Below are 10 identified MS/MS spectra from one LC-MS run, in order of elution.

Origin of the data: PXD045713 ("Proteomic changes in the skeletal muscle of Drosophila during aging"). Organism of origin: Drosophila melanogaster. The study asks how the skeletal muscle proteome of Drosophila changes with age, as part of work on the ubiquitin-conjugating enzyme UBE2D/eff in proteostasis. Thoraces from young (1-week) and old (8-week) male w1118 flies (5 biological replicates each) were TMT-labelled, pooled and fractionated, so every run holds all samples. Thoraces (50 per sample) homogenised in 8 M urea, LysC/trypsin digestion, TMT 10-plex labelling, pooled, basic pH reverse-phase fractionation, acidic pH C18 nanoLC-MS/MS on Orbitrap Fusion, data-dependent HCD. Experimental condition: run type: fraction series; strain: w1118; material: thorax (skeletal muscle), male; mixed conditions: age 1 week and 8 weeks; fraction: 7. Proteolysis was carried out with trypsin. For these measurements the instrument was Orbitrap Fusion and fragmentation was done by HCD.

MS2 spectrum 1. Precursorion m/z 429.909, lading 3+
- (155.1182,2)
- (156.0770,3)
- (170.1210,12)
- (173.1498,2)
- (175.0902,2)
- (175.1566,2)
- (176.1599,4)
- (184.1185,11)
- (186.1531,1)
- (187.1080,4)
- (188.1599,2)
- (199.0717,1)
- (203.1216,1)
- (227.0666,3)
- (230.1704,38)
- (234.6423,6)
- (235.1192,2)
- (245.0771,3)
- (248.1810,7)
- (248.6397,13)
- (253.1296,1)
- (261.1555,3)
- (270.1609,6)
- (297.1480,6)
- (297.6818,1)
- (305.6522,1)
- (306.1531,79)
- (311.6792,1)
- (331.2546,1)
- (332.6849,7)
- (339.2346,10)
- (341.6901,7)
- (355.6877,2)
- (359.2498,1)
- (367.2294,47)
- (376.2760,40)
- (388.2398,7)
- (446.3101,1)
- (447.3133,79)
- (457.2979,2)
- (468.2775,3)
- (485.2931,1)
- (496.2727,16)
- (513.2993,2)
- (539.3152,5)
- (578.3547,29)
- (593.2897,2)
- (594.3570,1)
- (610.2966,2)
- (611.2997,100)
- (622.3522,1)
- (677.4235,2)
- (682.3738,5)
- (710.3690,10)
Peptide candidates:
  [TMT6plex]-HEDVMAK[TMT6plex] (prob. 0.99)
PTMs: a TMT 6/10/11-plex tag on the N-terminus and a TMT 6/10/11-plex tag on K7; Formula: C50[13C]8H96N12[15N]2O16S; Matched intensity: 83%; Protein match: 26S proteasome non-ATPase regulatory subunit 1 (Rpn2, Q9V3P6)
Peaks accounted for: 611.2997 b3 | 447.3133 y2 | 306.1531 b3^2 | 367.2294 b1 | 376.2760 y1 | 230.1704 intact tag | 578.3547 y3 | 496.2727 b2 | 248.6397 b2^2 | 184.1185 b1^2 | 339.2346 a1 | 710.3690 b4 | 297.1480 b3-H2O^2 | 682.3738 a4 | 227.0666 internal ED-H2O | 468.2775 a2 | 245.0771 internal ED | 677.4235 y4 | 355.6877 b4^2 | 593.2897 b3-H2O | 359.2498 y1-NH3

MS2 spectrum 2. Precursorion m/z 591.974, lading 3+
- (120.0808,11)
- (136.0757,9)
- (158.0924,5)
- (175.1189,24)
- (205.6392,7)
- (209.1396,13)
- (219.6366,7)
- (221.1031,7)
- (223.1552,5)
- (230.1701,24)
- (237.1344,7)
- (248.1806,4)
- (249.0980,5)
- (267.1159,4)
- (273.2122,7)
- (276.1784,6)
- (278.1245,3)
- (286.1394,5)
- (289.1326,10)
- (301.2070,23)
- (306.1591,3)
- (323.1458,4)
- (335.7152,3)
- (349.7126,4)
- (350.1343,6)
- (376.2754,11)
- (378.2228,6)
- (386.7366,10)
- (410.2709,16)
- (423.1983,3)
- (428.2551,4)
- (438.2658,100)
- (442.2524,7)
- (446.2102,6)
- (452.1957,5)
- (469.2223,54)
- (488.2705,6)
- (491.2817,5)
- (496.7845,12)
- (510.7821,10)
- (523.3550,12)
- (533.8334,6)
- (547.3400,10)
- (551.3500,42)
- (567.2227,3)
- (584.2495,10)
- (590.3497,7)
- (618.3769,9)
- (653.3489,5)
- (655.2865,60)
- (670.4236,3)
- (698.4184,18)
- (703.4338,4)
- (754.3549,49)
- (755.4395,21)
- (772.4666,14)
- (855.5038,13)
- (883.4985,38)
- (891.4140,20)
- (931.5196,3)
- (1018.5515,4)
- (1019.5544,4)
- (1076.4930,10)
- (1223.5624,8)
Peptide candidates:
  [TMT6plex]-AHIFGQHVADYMR (prob. 0.99)
PTMs: a TMT 6/10/11-plex tag on the N-terminus; Formula: C77[13C]4H121N22[15N]O20S; Matched intensity: 82%; Protein match: Large ribosomal subunit protein uL18 (RpL5, Q9W5R8)
Peaks accounted for: 438.2658 b2 | 655.2865 y5 | 469.2223 y3 | 754.3549 y6 | 551.3500 b3 | 883.4985 b6 | 175.1189 y1 | 230.1701 intact tag | 301.2070 b1 | 755.4395 b5 | 891.4140 y7 | 698.4184 b4 | 410.2709 a2 | 855.5038 a6 | 209.1396 internal HV-CO | 523.3550 a3 | 120.0808 imm F | 1076.4930 y9 | 289.1326 y2-NH3 | 584.2495 y4 | 510.7821 b7^2 | 136.0757 imm Y | 1223.5624 y10 | 442.2524 b6^2 | 237.1344 internal HV | 219.6366 b2^2 | 273.2122 a1 | 276.1784 b3^2 | 350.1343 internal ADY | 378.2228 b5^2 | 446.2102 y7^2 | 452.1957 y3-NH3 | 653.3489 b10^2 | 158.0924 y1-NH3 | 286.1394 internal VAD | 323.1458 internal GQH | 349.7126 b4^2 | 670.4236 a4 | 306.1591 y2 | 423.1983 internal HVAD | 567.2227 y4-NH3

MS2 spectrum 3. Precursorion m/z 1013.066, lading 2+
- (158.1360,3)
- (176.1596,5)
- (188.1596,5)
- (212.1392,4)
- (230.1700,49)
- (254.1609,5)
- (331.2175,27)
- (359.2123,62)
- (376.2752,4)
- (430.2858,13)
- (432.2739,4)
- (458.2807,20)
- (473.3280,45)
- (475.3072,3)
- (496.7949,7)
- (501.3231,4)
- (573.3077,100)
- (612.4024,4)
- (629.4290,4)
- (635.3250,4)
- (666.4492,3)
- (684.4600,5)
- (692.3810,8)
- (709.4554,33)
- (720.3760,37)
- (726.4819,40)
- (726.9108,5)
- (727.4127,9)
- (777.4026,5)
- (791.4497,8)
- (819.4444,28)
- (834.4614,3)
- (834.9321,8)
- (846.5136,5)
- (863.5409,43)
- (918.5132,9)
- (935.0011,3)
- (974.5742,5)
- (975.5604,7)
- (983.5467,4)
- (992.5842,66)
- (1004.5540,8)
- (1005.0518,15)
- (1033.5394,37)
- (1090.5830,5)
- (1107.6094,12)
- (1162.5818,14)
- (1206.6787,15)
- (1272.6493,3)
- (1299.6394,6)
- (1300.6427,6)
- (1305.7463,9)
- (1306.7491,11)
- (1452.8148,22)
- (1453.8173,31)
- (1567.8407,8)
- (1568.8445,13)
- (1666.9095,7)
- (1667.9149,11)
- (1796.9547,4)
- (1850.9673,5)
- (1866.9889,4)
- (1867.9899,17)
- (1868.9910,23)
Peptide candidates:
  [TMT6plex]-EVDFVVDEHPRPK[TMT6plex] (prob. 0.99)
PTMs: a TMT 6/10/11-plex tag on the N-terminus and a TMT 6/10/11-plex tag on K13; Formula: C86[13C]8H147N21[15N]2O26; Matched intensity: 88%; Protein match: HL08109p (Acaa, Q9VL70)
Peaks accounted for: 573.3077 b3 | 992.5842 y6 | 359.2123 b1 | 230.1700 intact tag | 473.3280 y2 | 863.5409 y5 | 726.4819 y4 | 720.3760 b4 | 1033.5394 b7 | 709.4554 y4-NH3 | 1453.8173 y10 M+1 | 819.4444 b5 | 331.2175 a1 | 1452.8148 y10 | 458.2807 b2 | 1206.6787 y8 | 1005.0518 precursor-NH3^2 M+1 | 1162.5818 b8 | 1568.8445 y11 M+1 | 430.2858 a2 | 1107.6094 y7 | 1667.9149 y12 M+1 | 1306.7491 y9 M+1 | 918.5132 b6 | 727.4127 y10^2 M+1 | 1305.7463 y9 | 1004.5540 precursor-NH3^2 | 1567.8407 y11 | 791.4497 a5 | 692.3810 a4 | 496.7949 y6^2 | 975.5604 y6-NH3 | 1666.9095 y12 | 1300.6427 b9 M+1 | 1299.6394 b9 | 974.5742 y6-H2O | 254.1609 internal PR | 726.9108 y10^2 | 1090.5830 y7-NH3 | 846.5136 y5-NH3 | 376.2752 y1 | 629.4290 y3 | 612.4024 y3-NH3

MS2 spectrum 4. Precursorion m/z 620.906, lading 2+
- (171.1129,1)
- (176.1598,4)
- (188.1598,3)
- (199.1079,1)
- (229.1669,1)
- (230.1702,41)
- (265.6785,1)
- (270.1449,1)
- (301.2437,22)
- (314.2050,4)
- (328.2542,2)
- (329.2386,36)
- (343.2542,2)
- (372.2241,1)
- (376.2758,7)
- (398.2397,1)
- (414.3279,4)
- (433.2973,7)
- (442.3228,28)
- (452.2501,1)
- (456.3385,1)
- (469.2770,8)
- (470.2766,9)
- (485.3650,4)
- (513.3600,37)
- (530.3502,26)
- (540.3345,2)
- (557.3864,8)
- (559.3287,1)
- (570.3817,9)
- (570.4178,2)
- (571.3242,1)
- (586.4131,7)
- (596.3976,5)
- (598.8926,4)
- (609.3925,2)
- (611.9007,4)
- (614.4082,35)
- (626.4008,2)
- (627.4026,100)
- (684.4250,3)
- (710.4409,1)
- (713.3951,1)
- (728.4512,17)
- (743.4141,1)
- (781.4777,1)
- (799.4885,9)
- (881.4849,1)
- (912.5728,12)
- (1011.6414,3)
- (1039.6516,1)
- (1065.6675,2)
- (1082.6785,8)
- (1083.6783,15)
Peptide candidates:
  [TMT6plex]-VLATPPGK[TMT6plex] (prob. 0.99)
PTMs: a TMT 6/10/11-plex tag on the N-terminus and a TMT 6/10/11-plex tag on K8; Formula: C52[13C]8H103N11[15N]2O14; Matched intensity: 81%
Peaks accounted for: 627.4026 y4 | 230.1702 intact tag | 513.3600 b3 | 329.2386 b1 | 614.4082 b4 | 442.3228 b2 | 530.3502 y3 | 301.2437 a1 | 728.4512 y5 | 912.5728 y7 | 799.4885 y6 | 433.2973 y2 | 586.4131 a4 | 376.2758 y1 | 596.3976 b4-H2O | 485.3650 a3 | 314.2050 y4^2 | 611.9007 precursor-H2O^2 | 414.3279 a2 | 609.3925 y4-H2O | 710.4409 y5-H2O | 270.1449 internal ATP | 171.1129 internal TP-CO | 781.4777 y6-H2O | 199.1079 internal TP

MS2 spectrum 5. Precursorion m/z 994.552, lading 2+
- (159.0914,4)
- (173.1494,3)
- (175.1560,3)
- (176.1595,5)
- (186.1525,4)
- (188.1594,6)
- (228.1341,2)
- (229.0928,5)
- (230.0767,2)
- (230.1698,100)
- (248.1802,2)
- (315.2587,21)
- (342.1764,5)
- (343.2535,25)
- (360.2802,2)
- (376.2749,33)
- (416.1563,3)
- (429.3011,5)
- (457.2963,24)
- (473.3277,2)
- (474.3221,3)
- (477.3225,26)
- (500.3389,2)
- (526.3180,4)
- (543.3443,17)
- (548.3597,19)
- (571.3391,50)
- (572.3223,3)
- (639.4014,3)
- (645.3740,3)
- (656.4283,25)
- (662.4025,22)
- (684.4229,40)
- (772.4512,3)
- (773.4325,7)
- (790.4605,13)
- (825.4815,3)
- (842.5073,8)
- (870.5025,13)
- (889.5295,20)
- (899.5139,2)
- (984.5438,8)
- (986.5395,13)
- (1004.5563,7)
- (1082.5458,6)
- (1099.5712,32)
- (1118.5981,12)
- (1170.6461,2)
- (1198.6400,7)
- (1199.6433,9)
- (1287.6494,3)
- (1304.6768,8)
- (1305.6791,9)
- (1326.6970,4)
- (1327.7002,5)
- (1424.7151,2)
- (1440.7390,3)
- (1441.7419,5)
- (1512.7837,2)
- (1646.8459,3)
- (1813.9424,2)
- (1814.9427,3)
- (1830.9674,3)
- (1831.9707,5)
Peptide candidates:
  [TMT6plex]-LNNLWNDVQNATK[TMT6plex] (prob. 0.99)
PTMs: a TMT 6/10/11-plex tag on the N-terminus and a TMT 6/10/11-plex tag on K13; Formula: C82[13C]8H144N22[15N]2O26; Matched intensity: 90%; Protein match: Short stop, isoform H (shot, A1Z9J3)
Peaks accounted for: 230.1698 intact tag | 571.3391 b3 | 684.4229 b4 | 376.2749 y1 | 1099.5712 b7 | 477.3225 y2 | 343.2535 b1 | 656.4283 a4 | 457.2963 b2 | 662.4025 y4 | 315.2587 a1 | 889.5295 y6 | 548.3597 y3 | 543.3443 a3 | 986.5395 y7-H2O | 870.5025 b5 | 790.4605 y5 | 1118.5981 y8 | 1305.6791 y9 M+1 | 1199.6433 b8 M+1 | 984.5438 b6 | 842.5073 a5 | 1304.6768 y9 | 773.4325 y5-NH3 | 1198.6400 b8 | 1004.5563 y7 | 1082.5458 b7-NH3 | 429.3011 a2 | 342.1764 internal NNL | 1441.7419 b10 M+1 | 229.0928 internal NN | 1327.7002 b9 M+1 | 1326.6970 b9 | 159.0914 imm W | 416.1563 internal WND | 645.3740 y4-NH3 | 1440.7390 b10 | 772.4512 y5-H2O | 1287.6494 y9-NH3 | 230.0767 internal ND | 228.1341 internal NL | 1170.6461 a8

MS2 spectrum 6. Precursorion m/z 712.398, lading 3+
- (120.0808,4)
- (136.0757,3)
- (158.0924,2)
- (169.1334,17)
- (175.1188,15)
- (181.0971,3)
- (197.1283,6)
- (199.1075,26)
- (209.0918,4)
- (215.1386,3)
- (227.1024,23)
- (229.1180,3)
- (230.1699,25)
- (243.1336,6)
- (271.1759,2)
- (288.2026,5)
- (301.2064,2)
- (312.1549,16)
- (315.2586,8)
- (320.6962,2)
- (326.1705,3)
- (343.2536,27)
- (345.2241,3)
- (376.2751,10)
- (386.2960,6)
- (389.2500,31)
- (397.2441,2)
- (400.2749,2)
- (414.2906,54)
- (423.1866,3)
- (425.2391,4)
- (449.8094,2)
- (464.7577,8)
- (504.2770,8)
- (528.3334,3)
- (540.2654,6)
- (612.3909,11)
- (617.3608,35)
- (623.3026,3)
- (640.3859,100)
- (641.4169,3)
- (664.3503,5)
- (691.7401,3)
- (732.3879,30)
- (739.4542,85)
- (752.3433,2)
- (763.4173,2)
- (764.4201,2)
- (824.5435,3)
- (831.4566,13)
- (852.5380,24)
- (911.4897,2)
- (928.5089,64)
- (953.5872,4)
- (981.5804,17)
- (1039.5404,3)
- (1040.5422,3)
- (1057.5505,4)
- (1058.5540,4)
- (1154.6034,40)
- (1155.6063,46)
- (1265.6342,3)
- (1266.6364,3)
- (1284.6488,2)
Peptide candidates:
  [TMT6plex]-LAPEVLEPEPVDIDTIR (prob. 0.99)
PTMs: a TMT 6/10/11-plex tag on the N-terminus; Formula: C93[13C]4H160N21[15N]O31; Matched intensity: 93%; Protein match: General transcription factor IIE subunit 1 (TfIIEalpha, O96880)
Peaks accounted for: 640.3859 b4 | 739.4542 b5 | 928.5089 y8 | 414.2906 b2 | 1155.6063 y10 M+1 | 1154.6034 y10 | 617.3608 y5 | 389.2500 y3 | 732.3879 y6 | 343.2536 b1 | 199.1075 internal PE-CO | 230.1699 intact tag | 852.5380 b6 | 227.1024 internal PE | 981.5804 b7 | 169.1334 internal PV-CO | 312.1549 internal PVD | 175.1188 y1 | 831.4566 y7 | 612.3909 a4 | 464.7577 y8^2 | 315.2586 a1 | 504.2770 y4 | 243.1336 internal LE | 197.1283 internal PV | 386.2960 a2 | 540.2654 internal PVDID | 288.2026 y2 | 1058.5540 y9 M+1 | 1057.5505 y9 | 953.5872 a7 | 425.2391 internal PVDI | 209.0918 internal PE-H2O | 1266.6364 y11-H2O M+1 | 1040.5422 y9-H2O M+1 | 1039.5404 y9-H2O | 326.1705 internal PEV | 215.1386 internal TI | 229.1180 internal EV | 824.5435 a6 | 1265.6342 y11-H2O | 271.1759 y2-NH3 | 158.0924 y1-NH3 | 911.4897 y8-NH3

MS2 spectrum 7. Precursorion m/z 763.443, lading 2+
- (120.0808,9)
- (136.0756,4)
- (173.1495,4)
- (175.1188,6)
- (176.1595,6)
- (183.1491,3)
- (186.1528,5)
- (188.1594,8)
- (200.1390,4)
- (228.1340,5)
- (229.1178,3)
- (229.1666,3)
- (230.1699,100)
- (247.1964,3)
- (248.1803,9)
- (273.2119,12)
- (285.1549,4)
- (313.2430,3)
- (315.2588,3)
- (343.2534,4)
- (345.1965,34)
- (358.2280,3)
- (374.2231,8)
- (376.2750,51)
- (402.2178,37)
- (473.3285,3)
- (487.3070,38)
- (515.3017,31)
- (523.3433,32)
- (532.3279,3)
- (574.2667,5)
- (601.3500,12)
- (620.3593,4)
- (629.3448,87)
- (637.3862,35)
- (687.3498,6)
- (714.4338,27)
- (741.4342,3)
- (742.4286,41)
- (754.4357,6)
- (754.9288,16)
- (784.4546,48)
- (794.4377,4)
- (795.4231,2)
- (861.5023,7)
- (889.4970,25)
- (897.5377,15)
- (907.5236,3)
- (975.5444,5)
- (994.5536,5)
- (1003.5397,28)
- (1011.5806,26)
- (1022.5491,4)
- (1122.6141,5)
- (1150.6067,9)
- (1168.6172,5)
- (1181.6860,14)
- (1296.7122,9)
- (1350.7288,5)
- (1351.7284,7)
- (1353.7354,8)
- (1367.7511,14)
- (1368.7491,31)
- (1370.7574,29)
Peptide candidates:
  [TMT6plex]-DGINIFNFK[TMT6plex] (prob. 0.99)
PTMs: a TMT 6/10/11-plex tag on the N-terminus and a TMT 6/10/11-plex tag on K9; Formula: C66[13C]8H114N14[15N]2O18; Matched intensity: 78%
Peaks accounted for: 230.1699 intact tag | 629.3448 b4 | 376.2750 y1 | 784.4546 y4 | 742.4286 b5 | 487.3070 a3 | 402.2178 b2 | 637.3862 y3 | 345.1965 b1 | 523.3433 y2 | 515.3017 b3 | 1003.5397 b7 | 714.4338 a5 | 1011.5806 y6 | 889.4970 b6 | 754.9288 precursor-NH3^2 | 897.5377 y5 | 1181.6860 y8 | 601.3500 a4 | 120.0808 imm F | 1150.6067 b8 | 374.2231 a2 | 861.5023 a6 | 754.4357 precursor-H2O^2 | 994.5536 y6-NH3 | 975.5444 a7 | 228.1340 internal IN | 1122.6141 a8 | 620.3593 y3-NH3 | 285.1549 internal GIN | 200.1390 internal IN-CO

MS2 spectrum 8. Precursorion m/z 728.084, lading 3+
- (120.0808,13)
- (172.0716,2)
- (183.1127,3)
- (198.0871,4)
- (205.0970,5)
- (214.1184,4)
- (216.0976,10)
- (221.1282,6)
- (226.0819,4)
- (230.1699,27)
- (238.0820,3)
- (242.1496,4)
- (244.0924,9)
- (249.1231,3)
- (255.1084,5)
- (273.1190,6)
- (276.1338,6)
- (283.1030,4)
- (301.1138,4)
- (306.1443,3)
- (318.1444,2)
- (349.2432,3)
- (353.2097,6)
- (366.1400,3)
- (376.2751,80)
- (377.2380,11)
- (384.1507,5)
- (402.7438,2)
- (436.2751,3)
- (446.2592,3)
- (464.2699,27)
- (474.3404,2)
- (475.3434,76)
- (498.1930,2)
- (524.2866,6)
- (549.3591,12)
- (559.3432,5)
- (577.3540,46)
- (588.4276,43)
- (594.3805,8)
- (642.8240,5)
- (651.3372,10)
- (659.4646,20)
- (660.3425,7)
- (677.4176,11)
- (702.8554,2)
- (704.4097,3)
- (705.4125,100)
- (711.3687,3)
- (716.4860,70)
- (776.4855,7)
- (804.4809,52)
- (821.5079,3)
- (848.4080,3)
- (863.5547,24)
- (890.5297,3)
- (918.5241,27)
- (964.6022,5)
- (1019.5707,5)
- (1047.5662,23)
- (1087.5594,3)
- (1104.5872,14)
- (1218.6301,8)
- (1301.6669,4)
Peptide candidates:
  [TMT6plex]-FSIQVNEGNTFGALVK[TMT6plex] (prob. 0.90)
PTMs: a TMT 6/10/11-plex tag on the N-terminus and a TMT 6/10/11-plex tag on K16; Formula: C94[13C]8H162N22[15N]2O28; Matched intensity: 91%; Protein match: Galactose-specific C-type lectin, isoform A (Lectin-galC1, Q9VIX1)
Peaks accounted for: 705.4125 b4 | 376.2751 y1 | 475.3434 y2 | 716.4860 y5 | 804.4809 b5 | 577.3540 b3 | 588.4276 y3 | 230.1699 intact tag | 918.5241 b6 | 464.2699 b2 | 863.5547 y6 | 1047.5662 b7 | 659.4646 y4 | 1104.5872 b8 | 120.0808 imm F | 549.3591 a3 | 377.2380 b1 | 677.4176 a4 | 216.0976 internal NT | 244.0924 internal NE | 1218.6301 b9 | 776.4855 a5 | 273.1190 internal GNT | 221.1282 internal TF-CO | 276.1338 internal FGA | 559.3432 b3-H2O | 1019.5707 a7 | 964.6022 y7 | 255.1084 internal GNT-H2O | 205.0970 internal FG | 226.0819 internal NE-H2O | 214.1184 internal VN | 1301.6669 b10-H2O | 198.0871 internal NT-H2O | 301.1138 internal NEG | 242.1496 internal IQ | 283.1030 internal NEG-H2O | 446.2592 b2-H2O | 1087.5594 b8-NH3 | 890.5297 a6 | 306.1443 internal TFG | 349.2432 a1 | 249.1231 internal TF | 436.2751 a2 | 172.0716 internal GN

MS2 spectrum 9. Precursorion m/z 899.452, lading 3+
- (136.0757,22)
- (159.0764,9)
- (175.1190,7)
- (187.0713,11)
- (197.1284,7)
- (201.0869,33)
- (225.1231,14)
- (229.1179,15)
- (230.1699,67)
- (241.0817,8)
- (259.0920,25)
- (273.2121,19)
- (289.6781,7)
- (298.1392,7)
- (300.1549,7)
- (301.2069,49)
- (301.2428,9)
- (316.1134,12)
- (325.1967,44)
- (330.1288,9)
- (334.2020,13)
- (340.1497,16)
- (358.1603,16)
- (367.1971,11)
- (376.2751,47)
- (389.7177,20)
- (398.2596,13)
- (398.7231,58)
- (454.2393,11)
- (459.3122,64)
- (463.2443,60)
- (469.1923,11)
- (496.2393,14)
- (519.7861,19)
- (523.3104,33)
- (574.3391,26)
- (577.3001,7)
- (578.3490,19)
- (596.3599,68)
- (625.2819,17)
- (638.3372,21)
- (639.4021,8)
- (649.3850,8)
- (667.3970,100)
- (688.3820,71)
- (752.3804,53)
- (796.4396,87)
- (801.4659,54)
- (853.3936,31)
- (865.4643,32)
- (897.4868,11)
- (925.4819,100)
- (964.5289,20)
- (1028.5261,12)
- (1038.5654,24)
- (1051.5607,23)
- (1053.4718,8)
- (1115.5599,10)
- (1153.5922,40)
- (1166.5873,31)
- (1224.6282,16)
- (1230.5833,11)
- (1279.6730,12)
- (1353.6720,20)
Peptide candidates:
  [TMT6plex]-APPTAEELDAELDSYINDM[Oxidation]K[TMT6plex] (prob. 0.99)
PTMs: a TMT 6/10/11-plex tag on the N-terminus, oxidation on M19 and a TMT 6/10/11-plex tag on K20; Formula: C111[13C]8H188N24[15N]2O42S; Matched intensity: 81%; Protein match: LD24793p (Ref1, Q9V3E7)
Peaks accounted for: 667.3970 b5 | 925.4819 b7 | 796.4396 b6 | 688.3820 y4-CH4SO | 596.3599 b4 | 230.1699 intact tag | 459.3122 y2-CH4SO | 801.4659 y5-CH4SO | 752.3804 y4 | 301.2069 b1 | 376.2751 y1 | 1153.5922 b9 | 523.3104 y2 | 201.0869 internal AE | 865.4643 y5 | 1166.5873 y8-CH4SO | 574.3391 y3-CH4SO | 259.0920 internal EE | 1038.5654 b8 | 1051.5607 y7-CH4SO | 136.0757 imm Y | 638.3372 y3 | 1353.6720 b11 | 964.5289 y6-CH4SO | 578.3490 b4-H2O | 273.2121 a1 | 625.2819 internal PPTAEE | 340.1497 internal ELD-H2O | 358.1603 internal ELD | 1224.6282 b10 | 229.1179 internal LD | 496.2393 internal PPTAE | 398.2596 b2 | 1279.6730 y9-CH4SO | 316.1134 internal DAE | 1028.5261 y6 | 1230.5833 y8 | 897.4868 a7 | 187.0713 internal DA | 367.1971 internal PPTA | 1115.5599 y7 | 330.1288 internal AEE | 159.0764 internal DA-CO | 639.4021 a5 | 241.0817 internal EE-H2O | 649.3850 b5-H2O | 300.1549 internal LDA

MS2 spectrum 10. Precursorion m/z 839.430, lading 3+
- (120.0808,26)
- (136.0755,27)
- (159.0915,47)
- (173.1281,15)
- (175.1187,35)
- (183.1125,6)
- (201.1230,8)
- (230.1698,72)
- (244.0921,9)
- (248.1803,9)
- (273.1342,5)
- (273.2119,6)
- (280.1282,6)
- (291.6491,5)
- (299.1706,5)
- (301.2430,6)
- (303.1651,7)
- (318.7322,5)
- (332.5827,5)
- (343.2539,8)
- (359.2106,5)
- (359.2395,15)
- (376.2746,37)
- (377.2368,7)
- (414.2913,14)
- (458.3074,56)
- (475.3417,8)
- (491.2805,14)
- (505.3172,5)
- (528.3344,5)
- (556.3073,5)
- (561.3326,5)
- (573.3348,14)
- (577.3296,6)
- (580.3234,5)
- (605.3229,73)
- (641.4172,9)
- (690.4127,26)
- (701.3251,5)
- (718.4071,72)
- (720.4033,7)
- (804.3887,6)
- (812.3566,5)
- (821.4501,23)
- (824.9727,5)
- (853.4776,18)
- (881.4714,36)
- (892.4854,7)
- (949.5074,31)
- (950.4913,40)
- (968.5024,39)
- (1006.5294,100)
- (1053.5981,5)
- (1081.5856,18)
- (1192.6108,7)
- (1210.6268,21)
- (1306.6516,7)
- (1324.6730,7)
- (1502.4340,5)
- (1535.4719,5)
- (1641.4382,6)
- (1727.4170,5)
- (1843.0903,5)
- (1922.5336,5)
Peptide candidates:
  [TMT6plex]-FNNLYSLENWGGATFDVALR (prob. 0.99)
PTMs: a TMT 6/10/11-plex tag on the N-terminus; Formula: C113[13C]4H171N28[15N]O33; Matched intensity: 81%; Protein match: Pyruvate carboxylase (Pcb, Q0E9E2)
Peaks accounted for: 1006.5294 y10 | 605.3229 b3 | 718.4071 b4 | 230.1698 intact tag | 458.3074 y4 | 159.0915 imm W | 950.4913 b6-H2O | 968.5024 b6 | 881.4714 b5 | 175.1187 y1 | 949.5074 y9 | 136.0755 imm Y | 120.0808 imm F | 690.4127 a4 | 821.4501 y7 | 1210.6268 b8 | 1081.5856 b7 | 853.4776 a5 | 359.2395 y3 | 173.1281 internal SL-CO | 491.2805 b2 | 573.3348 y5 | 244.0921 internal EN | 201.1230 internal SL | 892.4854 y8 | 1324.6730 b9 | 377.2368 b1 | 720.4033 y6 | 1192.6108 y11 | 1306.6516 y12 | 183.1125 internal SL-H2O | 577.3296 a3 | 556.3073 y5-NH3 | 1053.5981 a7